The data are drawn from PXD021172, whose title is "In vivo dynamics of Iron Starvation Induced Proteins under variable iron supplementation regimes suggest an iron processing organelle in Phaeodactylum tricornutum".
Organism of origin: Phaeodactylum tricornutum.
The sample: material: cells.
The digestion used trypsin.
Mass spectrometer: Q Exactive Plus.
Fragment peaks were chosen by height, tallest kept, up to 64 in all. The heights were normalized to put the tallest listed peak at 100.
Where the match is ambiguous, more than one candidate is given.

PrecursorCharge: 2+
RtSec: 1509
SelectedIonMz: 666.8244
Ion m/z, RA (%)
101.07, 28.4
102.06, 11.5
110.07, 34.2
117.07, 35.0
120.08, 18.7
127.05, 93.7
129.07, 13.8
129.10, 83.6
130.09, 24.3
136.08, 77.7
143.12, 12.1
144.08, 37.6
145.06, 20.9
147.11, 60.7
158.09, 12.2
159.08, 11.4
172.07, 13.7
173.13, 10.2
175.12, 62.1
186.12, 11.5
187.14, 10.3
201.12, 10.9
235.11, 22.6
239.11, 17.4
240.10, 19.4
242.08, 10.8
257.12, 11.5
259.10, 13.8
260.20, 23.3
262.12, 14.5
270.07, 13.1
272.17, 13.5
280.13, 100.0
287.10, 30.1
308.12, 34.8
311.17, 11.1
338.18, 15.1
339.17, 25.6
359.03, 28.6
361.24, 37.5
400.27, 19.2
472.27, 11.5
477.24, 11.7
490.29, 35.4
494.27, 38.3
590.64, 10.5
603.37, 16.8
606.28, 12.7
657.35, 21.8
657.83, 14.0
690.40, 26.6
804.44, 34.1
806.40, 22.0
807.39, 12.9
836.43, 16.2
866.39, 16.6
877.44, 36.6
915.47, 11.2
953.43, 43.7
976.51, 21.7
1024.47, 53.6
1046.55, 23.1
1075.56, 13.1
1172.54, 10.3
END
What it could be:
#1 (cam)-NDNQNSIETLK	80%
#2 ND(cam)NQNSIETLK	5%
The doubt is over which residue is modified.
Protein: NADH dehydrogenase subunit 11 (nad11-b, F1DGQ3)
Species: Phaeodactylum tricornutum
Neutral mass: 1331.634 Da
Fragment ions (best match): 101.07 Imm-Q, 102.06 Imm-E, 129.10 y1-18, 130.09 y1-17, 144.08 a1, 147.11 y1, 172.07 b1, 259.10 a2, 260.20 y2, 270.07 b2-17, 287.10 b2, 361.24 y3, 472.27 y4-18, 490.29 y4, 603.37 y5, 690.40 y6, 804.44 y7, 915.47 y8-17, 1046.55 y9